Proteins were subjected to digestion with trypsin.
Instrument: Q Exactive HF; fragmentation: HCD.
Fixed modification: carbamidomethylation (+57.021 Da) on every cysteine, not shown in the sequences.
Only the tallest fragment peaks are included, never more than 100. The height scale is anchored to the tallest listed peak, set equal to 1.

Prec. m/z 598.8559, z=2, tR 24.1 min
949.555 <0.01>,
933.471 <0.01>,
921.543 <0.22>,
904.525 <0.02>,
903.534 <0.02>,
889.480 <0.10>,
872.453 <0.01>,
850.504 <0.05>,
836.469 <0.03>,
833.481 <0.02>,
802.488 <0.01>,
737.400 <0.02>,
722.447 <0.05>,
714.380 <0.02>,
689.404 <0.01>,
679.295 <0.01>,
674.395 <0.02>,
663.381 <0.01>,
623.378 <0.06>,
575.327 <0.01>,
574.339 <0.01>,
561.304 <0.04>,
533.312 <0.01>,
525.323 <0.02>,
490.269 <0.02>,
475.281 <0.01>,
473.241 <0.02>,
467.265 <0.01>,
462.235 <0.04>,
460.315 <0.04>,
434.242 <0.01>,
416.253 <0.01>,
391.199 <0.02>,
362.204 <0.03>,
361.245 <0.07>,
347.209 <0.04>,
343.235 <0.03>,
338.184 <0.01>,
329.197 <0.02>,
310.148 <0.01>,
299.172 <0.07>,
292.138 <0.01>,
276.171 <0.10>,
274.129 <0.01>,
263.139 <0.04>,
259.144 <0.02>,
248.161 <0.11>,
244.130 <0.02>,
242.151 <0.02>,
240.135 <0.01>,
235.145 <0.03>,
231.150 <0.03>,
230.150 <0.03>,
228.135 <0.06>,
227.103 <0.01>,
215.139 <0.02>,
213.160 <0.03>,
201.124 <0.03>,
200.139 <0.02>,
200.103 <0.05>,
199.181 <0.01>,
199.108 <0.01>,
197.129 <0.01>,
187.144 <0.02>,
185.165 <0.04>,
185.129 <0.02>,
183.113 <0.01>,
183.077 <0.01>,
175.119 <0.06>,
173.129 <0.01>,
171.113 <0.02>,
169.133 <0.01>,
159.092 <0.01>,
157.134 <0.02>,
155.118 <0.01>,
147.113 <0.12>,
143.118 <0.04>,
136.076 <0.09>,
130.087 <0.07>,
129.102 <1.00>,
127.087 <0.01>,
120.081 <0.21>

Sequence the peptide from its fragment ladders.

At charge 2+, a precursor m/z of 598.8559 gives a neutral mass of 1195.697 Da.

y ions read from the C-terminal end; the starting point is water plus a proton (19.018):
y1 147.113: +128.095 = K
y2 248.161: +101.048 = T
y3 361.245: +113.084 = L/I
y4 460.315: +99.070 = V
y5 623.378: +163.063 = Y
y6 722.447: +99.069 = V
y7 850.504: +128.057 = Q
y8 921.543: +71.039 = A
Gap from the last y ion to MH+: 275.16 = a gap (could be F + K, in either order)

The b series is read from the N-terminus and starts from a proton (1.007):
b2 276.171: +275.164 = a gap (could be F + K, in either order)
b3 347.209: +71.038 = A
b5 574.339: +227.130 = a gap (could be A + R, or L/I + N, or Q + V, in either order)
b6 737.400: +163.061 = Y
b7 836.469: +99.069 = V
b8 949.555: +113.086 = L/I
Delta mass, final b ion to full peptide (MH+ minus water): 229.14 = a gap (could be K + T, in either order)

Reading, N- to C-terminus: <275.164>AQVYVLTK (unresolved stretches are given as masses). Mass does not tell L from I, so L stands for either.

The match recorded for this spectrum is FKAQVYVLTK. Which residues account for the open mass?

275.164 = FK (calculated 275.163)
Total: 1195.696 Da calculated, 1195.697 Da from the precursor.

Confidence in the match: high
Assignments:
120.081,imm(F)
129.102,y(1)-18
130.087,y(1)-17
136.076,imm(Y)
147.113,y(1)
230.150,y(2)-18
248.161,y(2)
259.144,b(2)-17
276.171,b(2)
299.172,int AQV
329.197,b(3)-18
343.235,y(3)-18
347.209,b(3)
361.245,y(3)
391.199,int QVY
460.315,y(4)
462.235,int AQVY
475.281,b(8)(2+)
490.269,int QVYV
525.323,y(9)(2+)
574.339,b(5)
623.378,y(5)
722.447,y(6)
737.400,b(6)
833.481,y(7)-17
836.469,b(7)
850.504,y(7)
903.534,y(8)-18
904.525,y(8)-17
921.543,y(8)
949.555,b(8)